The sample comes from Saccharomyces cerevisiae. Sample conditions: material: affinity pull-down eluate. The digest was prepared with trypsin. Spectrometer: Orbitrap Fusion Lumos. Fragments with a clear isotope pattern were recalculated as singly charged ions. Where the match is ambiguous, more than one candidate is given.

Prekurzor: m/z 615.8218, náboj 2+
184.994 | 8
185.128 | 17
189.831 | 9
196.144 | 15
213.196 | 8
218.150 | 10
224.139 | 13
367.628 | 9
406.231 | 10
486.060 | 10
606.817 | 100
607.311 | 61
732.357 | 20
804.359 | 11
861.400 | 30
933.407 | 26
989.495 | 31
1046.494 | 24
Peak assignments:
- y2, 218.150
- y4, 406.231
- y6, 732.357
- y7, 861.400
- y8, 989.495
- b2-H2O, 224.139
- prec-H2O^2, 606.817
- prec-NH3^2, 607.311
First choice: QLKEYYTSAK
Conf.: confident, 99%
PTMs: none
Chemical formula: C56H87N13O18
Calculated mass: 1229.6292 Da
Mass error: -0.1 ppm
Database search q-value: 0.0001
Observed mass: 1229.629 Da
Residues whose order the peaks leave open: Q1-L2, T7-S8, A9-K10